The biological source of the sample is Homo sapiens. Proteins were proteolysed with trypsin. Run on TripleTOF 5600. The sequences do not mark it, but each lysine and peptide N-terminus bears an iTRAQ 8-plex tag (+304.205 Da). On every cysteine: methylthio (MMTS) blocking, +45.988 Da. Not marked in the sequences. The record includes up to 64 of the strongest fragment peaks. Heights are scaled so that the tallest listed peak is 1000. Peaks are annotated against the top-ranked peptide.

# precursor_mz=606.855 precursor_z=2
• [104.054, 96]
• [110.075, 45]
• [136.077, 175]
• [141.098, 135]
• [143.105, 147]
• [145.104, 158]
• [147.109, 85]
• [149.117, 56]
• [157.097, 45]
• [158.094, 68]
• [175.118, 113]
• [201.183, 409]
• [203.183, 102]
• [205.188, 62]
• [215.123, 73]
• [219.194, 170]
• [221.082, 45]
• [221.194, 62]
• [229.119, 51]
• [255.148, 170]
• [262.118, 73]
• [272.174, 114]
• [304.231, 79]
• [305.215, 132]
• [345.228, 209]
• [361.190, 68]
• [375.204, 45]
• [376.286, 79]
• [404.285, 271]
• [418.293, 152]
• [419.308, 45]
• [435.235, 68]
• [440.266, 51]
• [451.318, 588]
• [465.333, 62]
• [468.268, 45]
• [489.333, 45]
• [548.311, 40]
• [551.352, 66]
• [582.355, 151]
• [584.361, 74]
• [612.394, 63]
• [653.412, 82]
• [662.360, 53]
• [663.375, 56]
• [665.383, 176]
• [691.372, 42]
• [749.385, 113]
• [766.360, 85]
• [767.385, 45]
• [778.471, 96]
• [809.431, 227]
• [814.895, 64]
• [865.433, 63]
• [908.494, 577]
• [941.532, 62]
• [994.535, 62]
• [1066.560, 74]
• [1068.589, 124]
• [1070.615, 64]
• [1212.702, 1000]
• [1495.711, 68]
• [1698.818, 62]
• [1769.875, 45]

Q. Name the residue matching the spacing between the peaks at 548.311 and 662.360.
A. The separation is 114.049, consistent with asparagine (N) at residue mass 114.043.

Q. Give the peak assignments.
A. 175.118 -> y1 +R; 272.174 -> y2 +P; 435.235 -> y3 +Y; 548.311 -> y4 +L; 662.360 -> y5 +N; 809.431 -> y6 +F; 404.285 -> b1 +V; 551.352 -> b2 +F; 665.383 -> b3 +N; 778.471 -> b4 +L; 941.532 -> b5 +Y; 158.094 -> y1-17; 255.148 -> y2-17; 376.286 -> a1; 1212.702 -> prec; 375.204 -> int FNL; 136.077 -> immonium Y

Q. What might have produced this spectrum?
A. VFNLYPR
Probability: 99%
Competing matches: none

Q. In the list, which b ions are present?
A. b1, b2, b3, b4 and b5.

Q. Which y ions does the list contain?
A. y1, y2, y3, y4, y5 and y6.

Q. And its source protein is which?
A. Dihydropyrimidinase-related protein 2 (DPYSL2, Q16555), residues 391 to 397.